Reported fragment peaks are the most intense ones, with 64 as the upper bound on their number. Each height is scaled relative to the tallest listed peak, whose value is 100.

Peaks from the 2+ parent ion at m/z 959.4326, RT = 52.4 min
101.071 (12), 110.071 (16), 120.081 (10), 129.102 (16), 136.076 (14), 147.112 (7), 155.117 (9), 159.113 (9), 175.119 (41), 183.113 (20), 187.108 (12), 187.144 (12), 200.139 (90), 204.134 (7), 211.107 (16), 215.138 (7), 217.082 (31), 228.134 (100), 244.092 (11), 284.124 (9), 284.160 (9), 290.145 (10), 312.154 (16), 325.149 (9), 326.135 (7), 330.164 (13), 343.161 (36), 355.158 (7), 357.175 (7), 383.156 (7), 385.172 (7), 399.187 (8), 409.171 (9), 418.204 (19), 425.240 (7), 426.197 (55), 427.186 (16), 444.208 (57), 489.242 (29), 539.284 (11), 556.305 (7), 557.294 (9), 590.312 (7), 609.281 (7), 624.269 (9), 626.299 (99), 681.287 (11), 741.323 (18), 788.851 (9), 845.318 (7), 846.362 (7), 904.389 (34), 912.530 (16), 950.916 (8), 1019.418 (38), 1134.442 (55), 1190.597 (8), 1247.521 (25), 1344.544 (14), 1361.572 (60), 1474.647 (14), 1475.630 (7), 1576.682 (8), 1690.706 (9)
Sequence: NLDTINLDDYDHAQDR
How sure: high, 99%
Monoisotopic mass: 1916.8500 Da
Precursor mass error: +0.3 ppm
Intensity explained: 80%
Cleavages seen: 14 of 15
Order not fixed by the main ion series: N1-L2
Fragment annotation: {"imm Q": 101.071, "imm H": 110.071, "imm Y": 136.076, "y(1)": 175.119, "internal-TI-CO": 187.144, "a(2)": 200.139, "b(2)-NH3": 211.107, "internal-TI": 215.138, "internal-DT": 217.082, "b(2)": 228.134, "internal-QD": 244.092, "y(2)": 290.145, "internal-LDT-H2O": 312.154, "b(3)-H2O": 325.149, "b(3)-NH3": 326.135, "internal-LDT": 330.164, "b(3)": 343.161, "y(3)": 418.204, "b(4)-H2O": 426.197, "b(4)-NH3": 427.186, "b(4)": 444.208, "y(4)": 489.242, "b(5)-H2O": 539.284, "b(5)": 557.294, "y(10)++": 624.269, "y(5)": 626.299, "y(11)++": 681.287, "y(6)": 741.323, "y(7)": 904.389, "precursor-NH3++": 950.916, "y(8)": 1019.418, "y(9)": 1134.442, "y(10)": 1247.521, "y(11)-NH3": 1344.544, "y(11)": 1361.572, "y(12)": 1474.647}

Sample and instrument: Sample source (organism): Drosophila melanogaster. Digested with trypsin. Data were collected with HCD fragmentation on Q Exactive.